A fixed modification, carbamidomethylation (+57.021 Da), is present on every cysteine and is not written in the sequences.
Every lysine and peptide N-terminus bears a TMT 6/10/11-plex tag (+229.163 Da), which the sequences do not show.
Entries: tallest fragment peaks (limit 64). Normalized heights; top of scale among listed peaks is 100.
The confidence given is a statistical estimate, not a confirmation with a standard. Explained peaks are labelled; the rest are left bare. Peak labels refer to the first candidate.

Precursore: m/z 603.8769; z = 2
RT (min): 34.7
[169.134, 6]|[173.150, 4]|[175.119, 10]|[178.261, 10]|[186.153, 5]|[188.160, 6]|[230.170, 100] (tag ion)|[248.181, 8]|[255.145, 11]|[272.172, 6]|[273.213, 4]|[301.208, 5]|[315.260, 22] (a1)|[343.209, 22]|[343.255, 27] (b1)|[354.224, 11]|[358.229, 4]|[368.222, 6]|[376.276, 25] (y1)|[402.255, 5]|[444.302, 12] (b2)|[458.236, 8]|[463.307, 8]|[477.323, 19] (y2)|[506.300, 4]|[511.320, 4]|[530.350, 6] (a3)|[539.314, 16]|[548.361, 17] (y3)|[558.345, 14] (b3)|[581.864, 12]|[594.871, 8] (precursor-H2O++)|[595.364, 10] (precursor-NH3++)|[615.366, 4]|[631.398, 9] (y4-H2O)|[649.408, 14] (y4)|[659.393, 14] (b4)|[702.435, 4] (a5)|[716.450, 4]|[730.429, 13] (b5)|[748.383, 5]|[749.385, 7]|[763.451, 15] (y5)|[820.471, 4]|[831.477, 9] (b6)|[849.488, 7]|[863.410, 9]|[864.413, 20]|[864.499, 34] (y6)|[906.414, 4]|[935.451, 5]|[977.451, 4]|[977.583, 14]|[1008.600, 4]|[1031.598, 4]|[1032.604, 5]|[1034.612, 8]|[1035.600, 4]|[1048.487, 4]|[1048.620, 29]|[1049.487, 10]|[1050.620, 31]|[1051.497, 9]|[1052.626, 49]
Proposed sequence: LTNTATK (prob. 99%)
Chemical formula: C47[13C]8H97N11[15N]2O16; Monoisotopic mass: 1205.7385 Da; Matched intensity: 47%; Observed mass: 1205.739 Da; Order taken from the database: none

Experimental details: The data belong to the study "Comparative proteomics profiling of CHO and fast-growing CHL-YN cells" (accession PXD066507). The sample was sourced from Cricetulus griseus. Sample details: tmt channels: CHO-K1-IgG cells, CHL-YN-IgG cells, lung tissue (triplicates); fraction: 12. Proteolysis: trypsin. The fragmentation method was HCD, and the measurements were made on Orbitrap Fusion Lumos.